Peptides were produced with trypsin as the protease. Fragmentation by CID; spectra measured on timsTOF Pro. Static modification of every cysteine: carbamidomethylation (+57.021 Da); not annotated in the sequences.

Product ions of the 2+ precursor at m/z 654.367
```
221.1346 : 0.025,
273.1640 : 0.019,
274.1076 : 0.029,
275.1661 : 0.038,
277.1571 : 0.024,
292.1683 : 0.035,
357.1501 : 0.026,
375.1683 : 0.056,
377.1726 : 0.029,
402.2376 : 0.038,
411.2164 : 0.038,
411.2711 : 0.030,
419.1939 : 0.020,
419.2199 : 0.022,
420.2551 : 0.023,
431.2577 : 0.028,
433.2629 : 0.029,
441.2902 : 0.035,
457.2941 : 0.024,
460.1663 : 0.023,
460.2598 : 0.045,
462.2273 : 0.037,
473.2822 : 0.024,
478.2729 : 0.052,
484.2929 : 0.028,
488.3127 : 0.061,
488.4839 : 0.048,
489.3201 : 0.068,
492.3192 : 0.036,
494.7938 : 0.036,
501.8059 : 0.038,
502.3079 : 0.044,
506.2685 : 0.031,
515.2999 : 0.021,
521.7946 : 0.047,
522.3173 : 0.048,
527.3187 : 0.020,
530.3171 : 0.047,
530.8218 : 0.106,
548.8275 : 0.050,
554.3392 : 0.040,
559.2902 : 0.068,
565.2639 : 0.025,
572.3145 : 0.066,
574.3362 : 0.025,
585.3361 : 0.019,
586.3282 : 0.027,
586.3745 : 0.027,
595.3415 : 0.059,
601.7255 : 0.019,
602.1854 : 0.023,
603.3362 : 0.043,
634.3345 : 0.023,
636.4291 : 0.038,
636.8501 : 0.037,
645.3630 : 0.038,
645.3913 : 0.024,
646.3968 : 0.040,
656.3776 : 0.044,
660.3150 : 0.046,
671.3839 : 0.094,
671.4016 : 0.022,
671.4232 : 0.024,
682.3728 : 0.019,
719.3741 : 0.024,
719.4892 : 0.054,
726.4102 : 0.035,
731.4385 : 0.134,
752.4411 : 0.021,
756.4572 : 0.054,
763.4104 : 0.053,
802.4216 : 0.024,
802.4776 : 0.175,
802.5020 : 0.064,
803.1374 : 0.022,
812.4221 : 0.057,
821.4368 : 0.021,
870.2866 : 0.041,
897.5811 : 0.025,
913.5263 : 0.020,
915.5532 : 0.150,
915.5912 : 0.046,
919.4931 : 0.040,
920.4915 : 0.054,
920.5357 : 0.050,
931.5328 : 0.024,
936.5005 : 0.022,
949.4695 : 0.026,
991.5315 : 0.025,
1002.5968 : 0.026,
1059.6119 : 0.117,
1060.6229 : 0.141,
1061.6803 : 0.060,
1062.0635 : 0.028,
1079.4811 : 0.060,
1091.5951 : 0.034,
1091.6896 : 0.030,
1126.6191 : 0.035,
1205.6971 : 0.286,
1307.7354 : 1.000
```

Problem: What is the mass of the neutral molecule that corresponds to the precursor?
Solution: Multiplying (m/z − 1.00728) by 2 gives a neutral mass of 1306.719 Da.

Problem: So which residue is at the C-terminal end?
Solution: Residue: lysine (K).

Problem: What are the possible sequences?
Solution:
  TFGSLAKDVLEK [near certain, 99%]

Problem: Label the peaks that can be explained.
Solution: 221.1346: a2, 375.1683: b4-H2O, 460.2598: b9²⁺, 478.2729: a5, 488.3127: y4, 501.8059: y9²⁺, 502.3079: y9²⁺ iso1, 506.2685: b5, 521.7946: y10-NH3²⁺, 530.3171: y10²⁺, 559.2902: b6-H2O, 572.3145: b11-H2O²⁺, 585.3361: y5-H2O, 595.3415: y11-NH3²⁺, 603.3362: y5, 645.3630: precursor-H2O²⁺, 731.4385: y6, 802.4216: b8-H2O, 802.4776: y7, 915.5532: y8, 919.4931: b9, 1002.5968: y9, 1059.6119: y10, 1060.6229: y10 iso1, 1307.7354: precursor

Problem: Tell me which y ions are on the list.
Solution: y4, y5, y6, y7, y8, y9 and y10.